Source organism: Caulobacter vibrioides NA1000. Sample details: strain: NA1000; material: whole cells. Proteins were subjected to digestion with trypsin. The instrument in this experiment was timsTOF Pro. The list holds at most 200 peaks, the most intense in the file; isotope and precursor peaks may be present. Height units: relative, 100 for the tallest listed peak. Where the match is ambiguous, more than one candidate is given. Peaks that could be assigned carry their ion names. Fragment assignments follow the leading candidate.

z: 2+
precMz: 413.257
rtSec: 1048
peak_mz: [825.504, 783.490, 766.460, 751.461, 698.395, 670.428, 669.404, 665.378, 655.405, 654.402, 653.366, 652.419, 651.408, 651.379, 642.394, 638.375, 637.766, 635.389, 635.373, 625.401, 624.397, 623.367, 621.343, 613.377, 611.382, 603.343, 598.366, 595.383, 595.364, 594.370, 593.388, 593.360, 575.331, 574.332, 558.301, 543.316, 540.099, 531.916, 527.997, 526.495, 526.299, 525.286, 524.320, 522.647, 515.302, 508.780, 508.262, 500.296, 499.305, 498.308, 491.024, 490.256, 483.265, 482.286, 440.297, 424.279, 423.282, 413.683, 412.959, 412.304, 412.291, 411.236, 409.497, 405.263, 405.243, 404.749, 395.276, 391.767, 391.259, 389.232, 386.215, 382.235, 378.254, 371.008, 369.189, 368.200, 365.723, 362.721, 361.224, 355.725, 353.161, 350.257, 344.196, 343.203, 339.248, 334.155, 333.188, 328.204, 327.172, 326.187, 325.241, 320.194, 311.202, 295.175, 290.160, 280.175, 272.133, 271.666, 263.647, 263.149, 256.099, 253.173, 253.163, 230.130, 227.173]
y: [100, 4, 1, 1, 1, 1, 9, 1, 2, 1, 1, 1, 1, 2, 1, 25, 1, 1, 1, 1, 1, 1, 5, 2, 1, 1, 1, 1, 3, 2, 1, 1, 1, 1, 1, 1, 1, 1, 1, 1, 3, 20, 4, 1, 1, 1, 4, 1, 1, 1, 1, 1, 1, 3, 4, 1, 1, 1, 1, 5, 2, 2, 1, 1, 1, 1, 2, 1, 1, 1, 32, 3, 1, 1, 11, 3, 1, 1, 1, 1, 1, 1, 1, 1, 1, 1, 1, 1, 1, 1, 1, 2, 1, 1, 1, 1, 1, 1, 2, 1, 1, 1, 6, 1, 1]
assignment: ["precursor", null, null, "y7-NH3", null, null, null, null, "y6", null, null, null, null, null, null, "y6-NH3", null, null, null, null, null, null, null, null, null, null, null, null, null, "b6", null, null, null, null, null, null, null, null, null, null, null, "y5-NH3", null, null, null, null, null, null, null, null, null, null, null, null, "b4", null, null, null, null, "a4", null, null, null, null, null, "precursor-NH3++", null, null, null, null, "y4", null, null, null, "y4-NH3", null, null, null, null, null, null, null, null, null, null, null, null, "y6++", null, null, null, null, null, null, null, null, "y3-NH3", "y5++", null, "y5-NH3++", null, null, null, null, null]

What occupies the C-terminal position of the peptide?
Arginine, written R.

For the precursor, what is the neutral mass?
824.499 Da, from (m/z − 1.00728) × 2.

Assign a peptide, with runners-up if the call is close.
GLLRPGGR
Posterior probability: 0.98

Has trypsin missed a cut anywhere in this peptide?
None were missed.